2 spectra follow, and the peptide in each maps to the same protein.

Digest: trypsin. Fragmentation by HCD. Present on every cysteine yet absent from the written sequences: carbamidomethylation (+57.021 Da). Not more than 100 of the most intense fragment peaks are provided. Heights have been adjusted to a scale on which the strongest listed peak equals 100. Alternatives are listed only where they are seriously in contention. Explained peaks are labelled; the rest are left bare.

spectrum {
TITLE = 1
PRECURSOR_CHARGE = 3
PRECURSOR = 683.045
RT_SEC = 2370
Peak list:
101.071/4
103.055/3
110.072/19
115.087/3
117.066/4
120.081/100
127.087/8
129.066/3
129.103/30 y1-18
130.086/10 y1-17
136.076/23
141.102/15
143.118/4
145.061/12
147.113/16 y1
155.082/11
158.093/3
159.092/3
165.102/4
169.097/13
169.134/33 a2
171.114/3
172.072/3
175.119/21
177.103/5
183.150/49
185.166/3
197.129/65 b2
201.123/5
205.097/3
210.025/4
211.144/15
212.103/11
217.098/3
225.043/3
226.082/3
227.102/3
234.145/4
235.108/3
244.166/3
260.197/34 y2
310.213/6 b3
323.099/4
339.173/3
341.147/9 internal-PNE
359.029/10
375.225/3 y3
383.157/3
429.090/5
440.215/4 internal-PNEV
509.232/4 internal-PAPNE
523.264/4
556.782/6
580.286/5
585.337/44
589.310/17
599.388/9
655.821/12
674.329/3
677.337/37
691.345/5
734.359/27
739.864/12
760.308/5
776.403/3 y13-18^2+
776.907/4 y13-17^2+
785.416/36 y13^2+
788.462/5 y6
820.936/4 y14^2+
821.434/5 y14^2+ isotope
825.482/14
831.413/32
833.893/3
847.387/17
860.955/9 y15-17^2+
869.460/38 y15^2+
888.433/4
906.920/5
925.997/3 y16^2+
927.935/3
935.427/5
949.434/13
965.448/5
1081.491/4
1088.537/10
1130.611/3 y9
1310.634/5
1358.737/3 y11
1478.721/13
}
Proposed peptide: VPIPAPNEVLNDRKEDIK
ID confidence: almost certain, 99%

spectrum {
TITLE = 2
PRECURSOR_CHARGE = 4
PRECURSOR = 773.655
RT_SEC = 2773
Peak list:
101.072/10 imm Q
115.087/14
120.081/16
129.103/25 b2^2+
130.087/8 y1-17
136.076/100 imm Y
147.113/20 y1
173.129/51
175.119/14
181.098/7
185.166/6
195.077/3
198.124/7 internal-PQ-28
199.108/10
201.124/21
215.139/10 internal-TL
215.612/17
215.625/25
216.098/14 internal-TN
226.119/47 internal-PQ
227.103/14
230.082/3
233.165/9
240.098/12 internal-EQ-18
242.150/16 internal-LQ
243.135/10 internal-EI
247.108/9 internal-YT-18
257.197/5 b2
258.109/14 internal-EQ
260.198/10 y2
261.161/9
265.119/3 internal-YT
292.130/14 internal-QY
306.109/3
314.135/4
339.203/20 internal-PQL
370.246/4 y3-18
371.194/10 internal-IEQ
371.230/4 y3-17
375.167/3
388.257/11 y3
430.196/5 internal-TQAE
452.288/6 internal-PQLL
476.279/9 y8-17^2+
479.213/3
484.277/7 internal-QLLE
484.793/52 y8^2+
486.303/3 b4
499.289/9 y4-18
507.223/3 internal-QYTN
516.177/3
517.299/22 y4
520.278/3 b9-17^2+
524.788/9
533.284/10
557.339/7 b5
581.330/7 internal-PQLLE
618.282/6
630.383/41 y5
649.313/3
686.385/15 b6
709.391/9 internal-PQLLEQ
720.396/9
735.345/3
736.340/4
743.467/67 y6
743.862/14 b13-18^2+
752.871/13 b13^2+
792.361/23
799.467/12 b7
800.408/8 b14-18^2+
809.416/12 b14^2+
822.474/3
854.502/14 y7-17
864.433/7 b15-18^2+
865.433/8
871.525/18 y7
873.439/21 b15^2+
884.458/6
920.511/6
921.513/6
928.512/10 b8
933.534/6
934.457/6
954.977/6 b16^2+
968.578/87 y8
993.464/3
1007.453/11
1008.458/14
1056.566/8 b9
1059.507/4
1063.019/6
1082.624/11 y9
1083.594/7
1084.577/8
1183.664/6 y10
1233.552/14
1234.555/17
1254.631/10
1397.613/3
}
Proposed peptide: KKTQAEIEQEM(ox)ATLQYTNPQLLEQLK
ID confidence: almost certain, 99%

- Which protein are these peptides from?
  pre-mRNA 3' end processing protein WDR33 (WDR33, Q9C0J8, Homo sapiens).

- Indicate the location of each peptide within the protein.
  VPIPAPNEVLNDRKEDIK (513-530), KKTQAEIEQEMATLQYTNPQLLEQLK (535-560).

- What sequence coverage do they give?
  44 of 1336 residues (3%).